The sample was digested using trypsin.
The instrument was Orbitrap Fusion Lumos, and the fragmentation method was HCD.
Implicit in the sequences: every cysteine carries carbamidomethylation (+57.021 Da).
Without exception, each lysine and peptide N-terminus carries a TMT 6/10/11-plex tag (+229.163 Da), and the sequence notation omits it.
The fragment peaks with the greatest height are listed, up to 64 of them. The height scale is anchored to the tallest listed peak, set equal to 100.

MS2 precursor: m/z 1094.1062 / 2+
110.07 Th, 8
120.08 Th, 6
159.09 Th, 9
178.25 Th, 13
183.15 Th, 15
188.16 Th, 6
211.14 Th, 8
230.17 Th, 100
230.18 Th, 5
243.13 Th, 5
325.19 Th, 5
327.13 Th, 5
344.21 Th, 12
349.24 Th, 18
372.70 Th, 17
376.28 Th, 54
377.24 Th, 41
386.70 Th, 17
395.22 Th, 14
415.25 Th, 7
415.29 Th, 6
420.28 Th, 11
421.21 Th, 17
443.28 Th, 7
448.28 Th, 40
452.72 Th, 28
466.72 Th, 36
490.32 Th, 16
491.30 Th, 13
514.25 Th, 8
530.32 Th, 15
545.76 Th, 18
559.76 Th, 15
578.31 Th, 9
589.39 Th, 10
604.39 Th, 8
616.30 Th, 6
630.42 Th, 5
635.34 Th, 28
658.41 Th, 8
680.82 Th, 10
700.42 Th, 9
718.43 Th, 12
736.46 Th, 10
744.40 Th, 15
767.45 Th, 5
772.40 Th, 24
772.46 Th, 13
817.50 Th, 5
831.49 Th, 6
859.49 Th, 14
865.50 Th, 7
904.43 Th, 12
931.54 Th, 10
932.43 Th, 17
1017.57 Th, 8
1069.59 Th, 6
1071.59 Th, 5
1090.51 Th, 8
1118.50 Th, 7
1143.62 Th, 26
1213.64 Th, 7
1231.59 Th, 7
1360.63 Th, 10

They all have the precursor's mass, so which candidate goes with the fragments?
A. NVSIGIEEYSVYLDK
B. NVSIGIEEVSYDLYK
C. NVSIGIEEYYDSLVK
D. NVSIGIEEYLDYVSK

The answer is NVSIGIEEYSVYLDK, option A. Ion matches (b and y): 10 for A, 8 for B, 7 for C and 7 for D.

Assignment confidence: very high
Annotation: intact tag (230.17) | y1+ (376.28) | y10++ (744.40) | b3+ (530.32) | y2+ (491.30) | b1+ (344.21) | b5+ (700.42) | y3+ (604.39) | b2+ (443.28) | a2+ (415.29) | b8+ (1071.59) | y4+ (767.45)
Likely also present: GQYGHCWIEIEPLEQGSGFEFVNK, 3+, precursor 1094.89. Ions: b2+ (415.25) | y2+ (490.32) | b3+ (578.31) | y3+ (589.39) | b4+ (635.34) | y4+ (736.46) | b5+ (772.40) | y5+ (865.50) | b6+ (932.43) | y7+ (1069.59) | b7+ (1118.50) | y9+ (1213.64) | b8+ (1231.59) | b9+ (1360.63)